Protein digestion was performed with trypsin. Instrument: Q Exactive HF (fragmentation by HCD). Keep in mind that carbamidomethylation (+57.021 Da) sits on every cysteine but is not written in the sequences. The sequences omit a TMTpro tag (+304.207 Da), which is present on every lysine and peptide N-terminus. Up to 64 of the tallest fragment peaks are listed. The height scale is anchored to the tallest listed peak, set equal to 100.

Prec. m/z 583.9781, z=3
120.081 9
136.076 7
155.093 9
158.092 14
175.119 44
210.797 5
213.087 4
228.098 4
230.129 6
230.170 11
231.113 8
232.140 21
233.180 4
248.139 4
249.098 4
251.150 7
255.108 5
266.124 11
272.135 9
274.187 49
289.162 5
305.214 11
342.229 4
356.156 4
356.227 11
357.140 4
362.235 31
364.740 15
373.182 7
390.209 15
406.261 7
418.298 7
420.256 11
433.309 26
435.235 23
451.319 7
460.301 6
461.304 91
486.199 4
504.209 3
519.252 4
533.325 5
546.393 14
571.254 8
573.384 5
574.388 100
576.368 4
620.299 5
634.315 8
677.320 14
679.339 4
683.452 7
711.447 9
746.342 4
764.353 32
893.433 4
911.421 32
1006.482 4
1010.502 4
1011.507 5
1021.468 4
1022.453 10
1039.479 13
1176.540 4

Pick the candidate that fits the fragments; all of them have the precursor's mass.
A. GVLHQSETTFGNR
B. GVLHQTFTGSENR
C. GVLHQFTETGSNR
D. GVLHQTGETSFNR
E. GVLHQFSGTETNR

E, i.e. GVLHQFSGTETNR. The b and y ion matches total 11 for A, 11 for B, 12 for C, 11 for D and 16 for E.

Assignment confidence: very strong, 99%
Matched peaks:
574.39: b3
461.30: b2
175.12: y1
764.35: y7
911.42: y8
362.24: b1
433.31: a2
390.21: y3
158.09: y1-NH3
546.39: a3
677.32: y6
1039.48: y9
305.21: whole tag
266.12: internal HQ
356.23: b4^2
420.26: b5^2
1022.45: y9-NH3
120.08: immonium F
272.14: y2-NH3
711.45: b4
373.18: y3-NH3
683.45: a4
251.15: internal LH
289.16: y2
620.30: y5
1176.54: y10
1021.47: y9-H2O
519.25: y4
746.34: y7-H2O